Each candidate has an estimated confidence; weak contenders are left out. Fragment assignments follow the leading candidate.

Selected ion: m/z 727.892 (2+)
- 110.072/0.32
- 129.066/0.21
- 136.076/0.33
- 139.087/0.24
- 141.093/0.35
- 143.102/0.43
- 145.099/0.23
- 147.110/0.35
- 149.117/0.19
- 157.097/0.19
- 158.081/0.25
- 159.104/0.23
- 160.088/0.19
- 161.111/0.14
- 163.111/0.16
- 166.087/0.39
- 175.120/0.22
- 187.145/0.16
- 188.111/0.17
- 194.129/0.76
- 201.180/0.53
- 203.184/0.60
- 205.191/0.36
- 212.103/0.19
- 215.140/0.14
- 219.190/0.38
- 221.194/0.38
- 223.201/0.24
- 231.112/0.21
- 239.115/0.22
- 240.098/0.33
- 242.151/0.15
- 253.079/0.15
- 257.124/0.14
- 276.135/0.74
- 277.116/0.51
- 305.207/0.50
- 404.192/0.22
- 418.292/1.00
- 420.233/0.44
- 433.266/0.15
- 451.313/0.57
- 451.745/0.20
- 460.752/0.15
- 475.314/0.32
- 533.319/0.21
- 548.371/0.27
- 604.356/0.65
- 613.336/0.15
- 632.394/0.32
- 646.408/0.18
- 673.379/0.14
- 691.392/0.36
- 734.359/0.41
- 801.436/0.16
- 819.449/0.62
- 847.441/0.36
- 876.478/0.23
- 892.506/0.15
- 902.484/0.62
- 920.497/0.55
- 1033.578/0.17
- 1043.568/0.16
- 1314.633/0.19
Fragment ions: 166.087 is y1, 418.292 is b1, 475.314 is b2, 604.356 is b3, 691.392 is b4, 819.449 is b5, 920.497 is b6, 1033.578 is b7, 276.135 is y2-H2O, 277.116 is y2-NH3, 404.192 is y3-H2O, 673.379 is b4-H2O, 801.436 is b5-H2O, 902.484 is b6-H2O, 892.506 is a6
Ranking:
1. (+304.21)-LGESQTLQQF, 0.99
Modifications: an iTRAQ 8-plex tag on the N-terminus
Elemental formula: C57[13C]7H103N16[15N]O21
Calculated mass: 1453.7720 Da
Share of listed intensity explained: 33%
Bonds covered: 8 of 9
From protein: Spectrin alpha chain, non-erythrocytic 1 (SPTAN1, A0A0B8RZ36)
Location: 1527-1536
Taxon: Sus scrofa

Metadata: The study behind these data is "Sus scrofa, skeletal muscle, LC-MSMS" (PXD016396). Sample species: Sus scrofa domesticus. Proteolysis: trypsin. Instrument: Orbitrap Fusion, HCD.